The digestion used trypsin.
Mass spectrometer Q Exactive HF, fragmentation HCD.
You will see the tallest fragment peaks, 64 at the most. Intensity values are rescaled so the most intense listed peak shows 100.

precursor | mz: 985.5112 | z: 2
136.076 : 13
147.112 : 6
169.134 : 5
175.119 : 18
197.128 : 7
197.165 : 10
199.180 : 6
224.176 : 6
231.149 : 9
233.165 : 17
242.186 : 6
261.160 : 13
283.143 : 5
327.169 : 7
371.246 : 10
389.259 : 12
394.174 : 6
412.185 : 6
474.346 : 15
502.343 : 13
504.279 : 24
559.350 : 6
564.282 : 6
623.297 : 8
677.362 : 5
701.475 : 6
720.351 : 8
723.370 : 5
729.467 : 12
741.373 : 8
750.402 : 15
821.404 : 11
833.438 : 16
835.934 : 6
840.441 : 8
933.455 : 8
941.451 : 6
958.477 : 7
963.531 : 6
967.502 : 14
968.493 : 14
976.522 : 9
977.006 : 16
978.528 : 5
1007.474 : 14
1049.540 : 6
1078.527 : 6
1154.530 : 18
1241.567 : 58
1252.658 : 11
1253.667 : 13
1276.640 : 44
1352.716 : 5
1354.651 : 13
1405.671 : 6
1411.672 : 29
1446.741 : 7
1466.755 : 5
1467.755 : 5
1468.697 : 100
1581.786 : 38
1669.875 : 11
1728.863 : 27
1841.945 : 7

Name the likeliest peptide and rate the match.
- KLFIGGLSFE[+57.0215]TTDESLR (90%)

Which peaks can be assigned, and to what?
175.12 -> y1+ | 504.28 -> y4+ | 720.35 -> y6+ | 821.40 -> y7+ | 1007.47 -> y8+ | 1154.53 -> y9+ | 1241.57 -> y10+ | 1354.65 -> y11+ | 1411.67 -> y12+ | 1468.70 -> y13+ | 1581.79 -> y14+ | 1728.86 -> y15+ | 1841.95 -> y16+ | 242.19 -> b2+ | 389.26 -> b3+ | 502.34 -> b4+ | 729.47 -> b7+ | 1466.76 -> b13+ | 224.18 -> b2-H2O+ | 371.25 -> b3-H2O+ | 474.35 -> a4+ | 701.48 -> a7+ | 976.52 -> parent-H2O++ | 977.01 -> parent-NH3++ | 233.17 -> LF-CO internal | 261.16 -> LF internal | 1467.76 -> b13+ isotope

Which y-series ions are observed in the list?
y1, y4, y6, y7, y8, y9, y10, y11, y12, y13, y14, y15 and y16.